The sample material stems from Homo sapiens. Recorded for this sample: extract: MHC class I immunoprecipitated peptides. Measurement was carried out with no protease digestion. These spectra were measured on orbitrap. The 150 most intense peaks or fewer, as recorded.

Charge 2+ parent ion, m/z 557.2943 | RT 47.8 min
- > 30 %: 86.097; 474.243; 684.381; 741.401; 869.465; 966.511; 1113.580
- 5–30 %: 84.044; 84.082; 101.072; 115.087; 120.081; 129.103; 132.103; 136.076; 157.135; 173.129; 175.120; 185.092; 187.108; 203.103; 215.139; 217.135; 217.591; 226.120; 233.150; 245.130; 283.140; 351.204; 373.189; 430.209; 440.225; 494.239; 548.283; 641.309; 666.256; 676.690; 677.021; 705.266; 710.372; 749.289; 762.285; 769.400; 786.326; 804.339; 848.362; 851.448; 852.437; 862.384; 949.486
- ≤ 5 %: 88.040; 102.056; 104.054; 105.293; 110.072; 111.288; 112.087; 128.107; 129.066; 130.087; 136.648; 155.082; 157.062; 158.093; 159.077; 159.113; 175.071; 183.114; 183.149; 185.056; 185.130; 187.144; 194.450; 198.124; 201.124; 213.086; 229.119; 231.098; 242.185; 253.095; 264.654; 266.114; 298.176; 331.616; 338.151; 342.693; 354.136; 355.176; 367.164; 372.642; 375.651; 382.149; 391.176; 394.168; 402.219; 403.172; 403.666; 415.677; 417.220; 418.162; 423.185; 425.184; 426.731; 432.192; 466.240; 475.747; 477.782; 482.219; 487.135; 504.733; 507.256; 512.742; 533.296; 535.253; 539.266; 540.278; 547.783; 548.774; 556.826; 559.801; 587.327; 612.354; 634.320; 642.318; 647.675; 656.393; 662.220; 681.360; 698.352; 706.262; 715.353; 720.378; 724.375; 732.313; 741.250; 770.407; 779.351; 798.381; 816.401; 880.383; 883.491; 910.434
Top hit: FPQGPIGGANR
Estimated confidence: firm, 99%
Close rivals: -
PTMs: none; Elemental formula: C49H76N16O14; Precursor mass error: +1.2 ppm; Bond coverage: 8 of 10; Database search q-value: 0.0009; From protein: Acyl-protein thioesterase 1 (LYPLA1, O75608); Residues: 152-162; Taxon: Homo sapiens; Observed mass: 1112.574 Da
Peak assignments: 175.120 [y1]; 417.220 [y4]; 474.243 [y5]; 587.327 [y6]; 684.381 [y7]; 342.693 [y7^2+]; 741.401 [y8]; 869.465 [y9]; 966.511 [y10]; 245.130 [b2]; 373.189 [b3]; 430.209 [b4]; 158.093 [y1-17]; 724.375 [y8-17]; 852.437 [y9-17]; 949.486 [y10-17]; 355.176 [b3-18]; 217.135 [a2]; 548.283 [prec-18^2+]; 548.774 [prec-17^2+]; 1113.580 [prec]; 129.066 [GA internal]; 155.082 [GP internal]; 198.124 [PQ-28 internal]; 226.120 [PQ internal]; 283.140 [PQG internal]; 84.044 [Imm-Q-17]; 86.097 [Imm-L/I]; 101.072 [Imm-Q]; 112.087 [Imm-R-17]; 120.081 [Imm-F]